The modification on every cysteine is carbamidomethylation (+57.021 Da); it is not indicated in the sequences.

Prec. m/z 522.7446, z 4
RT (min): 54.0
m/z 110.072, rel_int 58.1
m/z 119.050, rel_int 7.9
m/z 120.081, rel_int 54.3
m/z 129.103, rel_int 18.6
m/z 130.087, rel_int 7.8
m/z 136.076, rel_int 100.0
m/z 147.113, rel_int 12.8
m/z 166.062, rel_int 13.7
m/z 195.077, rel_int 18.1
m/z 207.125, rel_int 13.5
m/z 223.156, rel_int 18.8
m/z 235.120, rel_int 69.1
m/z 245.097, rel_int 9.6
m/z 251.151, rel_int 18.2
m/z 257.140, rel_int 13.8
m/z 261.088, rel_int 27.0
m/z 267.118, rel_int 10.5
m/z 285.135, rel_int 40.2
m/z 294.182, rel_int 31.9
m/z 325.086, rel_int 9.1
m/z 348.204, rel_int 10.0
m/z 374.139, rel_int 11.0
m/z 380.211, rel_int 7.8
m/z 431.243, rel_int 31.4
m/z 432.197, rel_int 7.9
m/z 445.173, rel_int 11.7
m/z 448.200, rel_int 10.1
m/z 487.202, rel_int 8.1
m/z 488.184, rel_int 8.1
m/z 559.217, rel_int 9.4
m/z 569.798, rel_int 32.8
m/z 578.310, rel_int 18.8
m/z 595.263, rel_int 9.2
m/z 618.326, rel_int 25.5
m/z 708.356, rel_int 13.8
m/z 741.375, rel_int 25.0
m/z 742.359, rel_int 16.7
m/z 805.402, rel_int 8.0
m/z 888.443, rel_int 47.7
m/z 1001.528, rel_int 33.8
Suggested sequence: NPM[Oxidation]EAMYPHIFYFHFK [probable] or NPMEAM[Oxidation]YPHIFYFHFK [outside chance]
The peaks do not settle the modification site.
Modified residues: oxidation on M3
Chemical formula: C101H134N22O23S2
Mass error: +2.8 ppm
Explained intensity: 85%
Bond coverage: 11 of 15
Peak labels (first sequence):
147.113	y1+
294.182	y2+
431.243	y3+
578.310	y4+
741.375	y5+
888.443	y6+
1001.528	y7+
569.798	y8++
618.326	y9++
488.184	b4+
559.217	b5+
129.103	y1-H2O+
130.087	y1-NH3+
195.077	b2-NH3+
207.125	int(PH-CO)
223.156	int(HI-CO)
235.120	int(PH)
245.097	int(PM[Oxidation])
251.151	int(HI)
257.140	int(FH-CO)
285.135	int(FH)
348.204	int(PHI)
374.139	int(PM[Oxidation]E)
445.173	int(PM[Oxidation]EA)
448.200	int(YFH)
805.402	int(PHIFYF)
110.072	Imm-H
120.081	Imm-F
136.076	Imm-Y

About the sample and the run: Organism of origin: Homo sapiens. Proteolysis: trypsin. Fragmentation: HCD.